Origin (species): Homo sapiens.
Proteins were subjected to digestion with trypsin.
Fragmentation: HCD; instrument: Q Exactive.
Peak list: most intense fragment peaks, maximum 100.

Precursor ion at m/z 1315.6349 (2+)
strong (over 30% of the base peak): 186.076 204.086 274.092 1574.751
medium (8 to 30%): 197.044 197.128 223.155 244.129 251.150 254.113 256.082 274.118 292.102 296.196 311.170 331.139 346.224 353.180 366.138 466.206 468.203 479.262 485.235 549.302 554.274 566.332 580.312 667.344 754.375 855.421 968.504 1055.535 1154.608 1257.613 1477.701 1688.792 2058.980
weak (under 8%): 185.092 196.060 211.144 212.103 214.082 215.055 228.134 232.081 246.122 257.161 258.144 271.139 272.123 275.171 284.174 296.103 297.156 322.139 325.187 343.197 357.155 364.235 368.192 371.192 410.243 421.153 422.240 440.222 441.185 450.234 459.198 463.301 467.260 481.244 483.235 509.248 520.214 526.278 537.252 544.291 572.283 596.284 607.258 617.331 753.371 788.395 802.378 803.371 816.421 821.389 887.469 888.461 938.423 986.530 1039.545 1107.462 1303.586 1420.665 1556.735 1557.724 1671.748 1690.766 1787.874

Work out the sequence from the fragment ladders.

Given a precursor m/z of 1315.6349 and a charge of 2+, the neutral mass equals 2629.255 Da.

y series | from C-terminus | start H2O + H+ (19.018):
y2 275.171: +256.153 = possibly K + Q
y3 422.240: +147.069 = F
y4 479.262: +57.022 = G
y5 580.312: +101.050 = T
y6 667.344: +87.032 = S
y7 754.375: +87.031 = S
y8 855.421: +101.046 = T
y9 968.504: +113.083 = L/I
y10 1055.535: +87.031 = S
y11 1154.608: +99.073 = V
y12 1257.613: +103.005 = C
y13 1420.665: +163.052 = Y
y14 1477.701: +57.036 = G
y15 1574.751: +97.050 = P
y16 1688.792: +114.041 = N
y17 1787.874: +99.082 = V
y? 2058.980: +271.106 = residues left unassigned
MH+ - last y ion: 571.28 = residues left unassigned

b series, read from the N-terminus, beginning at a proton (1.007):
b2 274.118: +273.111 = possibly C(+57.02) + L/I, or S + W
b3 331.139: +57.021 = G
b? 572.283: +241.144 = possibly L/I + Q

From these steps alone: <273.111>G<241.144><271.106>VNPGYCVSLTSSTGF<256.153>. I and L are not distinguished.

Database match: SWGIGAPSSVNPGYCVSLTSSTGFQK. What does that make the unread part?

Gap 273.111 -> SW (273.111)
Gap 241.144 -> IGA (241.143)
Gap 271.106 -> PSS (271.117)
Gap 256.153 -> QK (256.154)
Calculated mass 2629.248 Da; observed 2629.255 Da.

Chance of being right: 0.99
Matched peaks:
1574.75 y15
855.42 y8
754.38 y7
1055.54 y10
485.24 int PSSVN
331.14 b3
1688.79 y16
667.34 y6
1257.61 y12
2058.98 y20
254.11 int PSS-H2O
479.26 y4
968.50 y9
580.31 y5
554.27 b6-H2O
274.12 b2
1477.70 y14
311.17 int VNP
1154.61 y11
258.14 y2-NH3
544.29 a6
272.12 int PSS
483.24 b5-H2O
228.13 int GIG
246.12 a2
1557.72 b16-H2O
1556.74 y15-H2O
257.16 y2-H2O
371.19 int PSSV
1420.67 y13
422.24 y3
368.19 int VNPG
572.28 b6
607.26 int PGYCVS
275.17 y2
421.15 int PGYC
1787.87 y17